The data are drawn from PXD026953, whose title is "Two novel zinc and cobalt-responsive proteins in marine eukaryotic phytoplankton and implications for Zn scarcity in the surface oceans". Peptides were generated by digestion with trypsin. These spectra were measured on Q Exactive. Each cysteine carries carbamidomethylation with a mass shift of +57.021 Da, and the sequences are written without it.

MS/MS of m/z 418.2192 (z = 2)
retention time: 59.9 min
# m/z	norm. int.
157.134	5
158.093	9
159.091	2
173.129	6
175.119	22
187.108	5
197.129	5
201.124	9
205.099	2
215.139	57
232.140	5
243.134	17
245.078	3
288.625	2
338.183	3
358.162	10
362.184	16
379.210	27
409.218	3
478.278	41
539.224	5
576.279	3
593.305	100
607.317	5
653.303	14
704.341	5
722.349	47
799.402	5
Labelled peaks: 175.12 is y(1) +R, 232.14 is y(2) +G, 379.21 is y(3) +F, 478.28 is y(4) +V, 593.31 is y(5) +D, 722.35 is y(6) +E, 243.13 is b(2) +LE, 358.16 is b(3) +D, 158.09 is y(1)-NH3, 362.18 is y(3)-NH3, 576.28 is y(5)-NH3, 704.34 is y(6)-H2O, 215.14 is a(2), 409.22 is precursor-H2O²⁺, 205.10 is int. FG, 245.08 is int. ED
Candidate: LEDVFGR, 0.99
Mods: none
Chemical formula: C37H58N10O12
Monoisotopic mass: 834.4236 Da
Mass error: +0.3 ppm
Share of listed intensity explained: 85%
Bonds covered: 6 of 6
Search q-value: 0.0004
Protein: Uncharacterized protein (THAPSDRAFT_24247, B8C8T4)
Protein positions: 236-242
Residues whose order the peaks leave open: none